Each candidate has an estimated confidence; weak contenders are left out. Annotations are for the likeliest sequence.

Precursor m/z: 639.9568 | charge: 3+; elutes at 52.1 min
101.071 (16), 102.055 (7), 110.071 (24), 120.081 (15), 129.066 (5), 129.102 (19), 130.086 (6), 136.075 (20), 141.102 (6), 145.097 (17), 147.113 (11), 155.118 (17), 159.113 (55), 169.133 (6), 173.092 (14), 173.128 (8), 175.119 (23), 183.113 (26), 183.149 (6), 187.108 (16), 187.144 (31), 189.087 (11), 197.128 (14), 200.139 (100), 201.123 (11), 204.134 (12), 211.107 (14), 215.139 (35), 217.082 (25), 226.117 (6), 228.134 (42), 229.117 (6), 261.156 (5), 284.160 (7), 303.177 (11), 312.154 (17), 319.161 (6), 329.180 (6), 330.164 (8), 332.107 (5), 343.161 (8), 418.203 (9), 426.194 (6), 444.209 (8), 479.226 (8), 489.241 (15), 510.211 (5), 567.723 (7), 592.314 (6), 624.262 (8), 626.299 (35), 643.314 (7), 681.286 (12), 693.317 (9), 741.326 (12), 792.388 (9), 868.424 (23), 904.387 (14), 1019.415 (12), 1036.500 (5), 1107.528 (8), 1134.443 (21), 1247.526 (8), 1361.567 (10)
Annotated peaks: 175.119 y1, 418.203 y3, 489.241 y4, 626.299 y5, 741.326 y6, 904.387 y7, 1019.415 y8, 510.211 y8^2, 1134.443 y9, 567.723 y9^2, 1247.526 y10, 624.262 y10^2, 1361.567 y11, 681.286 y11^2, 228.134 b2, 343.161 b3, 444.209 b4, 211.107 b2-17, 426.194 b4-18, 200.139 a2, 187.144 TI-28 internal, 189.087 DT-28 internal, 197.128 TI-18 internal, 201.123 LD-28 internal, 215.139 TI internal, 217.082 DT internal, 229.117 LD internal, 312.154 LDT-18 internal, 329.180 TIN internal, 330.164 LDT internal, 101.071 Q immonium, 110.071 H immonium, 136.075 Y immonium
Candidate sequences:
1. NLDTINLDDYDHAQDR (confidence 99%)
Precursor error: -0.8 ppm
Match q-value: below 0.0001
Order not shown by the fragments: N1-L2, Q14-D15

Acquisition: The sample comes from Drosophila melanogaster. Enzyme: trypsin. Data were collected with HCD fragmentation on Q Exactive.